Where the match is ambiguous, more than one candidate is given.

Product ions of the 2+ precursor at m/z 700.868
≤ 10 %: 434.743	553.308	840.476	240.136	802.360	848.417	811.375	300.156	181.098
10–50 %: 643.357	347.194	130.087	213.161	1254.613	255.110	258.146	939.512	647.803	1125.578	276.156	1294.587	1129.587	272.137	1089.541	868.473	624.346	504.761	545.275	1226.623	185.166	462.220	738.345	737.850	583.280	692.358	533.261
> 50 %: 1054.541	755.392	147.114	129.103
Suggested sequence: DRPAIAMIADAEK
Probability: 99%
Mods: none
Calculated mass: 1399.7129 Da
Intensity explained: 76%
Backbone bonds with an ion: 10 of 12
Explained peaks:
  147.114 y1+
  276.156 y2+
  347.194 y3+
  462.220 y4+
  533.261 y5+
  848.417 y8+
  1129.587 y11+
  643.357 y12++
  272.137 b2+
  553.308 b5+
  624.346 b6+
  755.392 b7+
  868.473 b8+
  434.743 b8++
  939.512 b9+
  1054.541 b10+
  1125.578 b11+
  1254.613 b12+
  129.103 y1-H2O+
  130.087 y1-NH3+
  258.146 y2-H2O+
  255.110 b2-NH3+
  840.476 a8+
  1226.623 a12+
  692.358 prec-NH3++
  300.156 internal-IAD

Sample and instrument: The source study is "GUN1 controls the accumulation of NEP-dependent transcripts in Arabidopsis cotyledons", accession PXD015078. The biological material was derived from Arabidopsis thaliana. Recorded for this sample: strain: Col-0; genotype: wild type; material: seedlings (cotyledons); treatment: lincomycin; time: 6 days after sowing; extract: soluble protein fraction. Enzyme used for proteolysis: trypsin. Measurements were performed with Q Exactive as the instrument.